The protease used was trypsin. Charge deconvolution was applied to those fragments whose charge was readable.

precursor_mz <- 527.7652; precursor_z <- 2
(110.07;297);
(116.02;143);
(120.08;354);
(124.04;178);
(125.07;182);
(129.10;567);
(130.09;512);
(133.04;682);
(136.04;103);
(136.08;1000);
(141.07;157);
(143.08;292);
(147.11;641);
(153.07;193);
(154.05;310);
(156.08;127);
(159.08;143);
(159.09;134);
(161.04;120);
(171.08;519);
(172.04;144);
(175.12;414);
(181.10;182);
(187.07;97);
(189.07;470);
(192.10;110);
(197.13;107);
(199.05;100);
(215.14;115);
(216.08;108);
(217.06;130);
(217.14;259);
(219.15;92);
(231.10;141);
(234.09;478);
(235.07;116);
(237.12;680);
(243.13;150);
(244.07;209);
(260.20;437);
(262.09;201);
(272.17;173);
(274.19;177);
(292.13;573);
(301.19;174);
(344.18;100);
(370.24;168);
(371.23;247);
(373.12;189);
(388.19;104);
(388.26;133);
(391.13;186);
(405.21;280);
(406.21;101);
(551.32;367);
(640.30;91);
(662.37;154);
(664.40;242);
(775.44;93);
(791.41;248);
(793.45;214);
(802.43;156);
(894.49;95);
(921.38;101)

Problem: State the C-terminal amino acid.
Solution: Residue: lysine (K).

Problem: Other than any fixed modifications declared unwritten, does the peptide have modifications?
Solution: Yes - carbamidomethylation on C1.

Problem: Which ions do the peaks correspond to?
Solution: 147.11 -> y1 +K, 260.20 -> y2 +I, 388.26 -> y3 +Q, 551.32 -> y4 +Y, 664.40 -> y5 +L, 793.45 -> y6 +E, 894.49 -> y7 +T, 262.09 -> b2 +C(+57.02)T, 391.13 -> b3 +E, 129.10 -> y1-18, 130.09 -> y1-17, 370.24 -> y3-18, 371.23 -> y3-17, 775.44 -> y6-18, 244.07 -> b2-18, 373.12 -> b3-18, 133.04 -> a1, 234.09 -> a2, 344.18 -> int. TEL, 405.21 -> int. LYQ, 136.08 -> imm Y

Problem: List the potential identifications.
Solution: C(+57.02)TELYQIK, very strong, 99%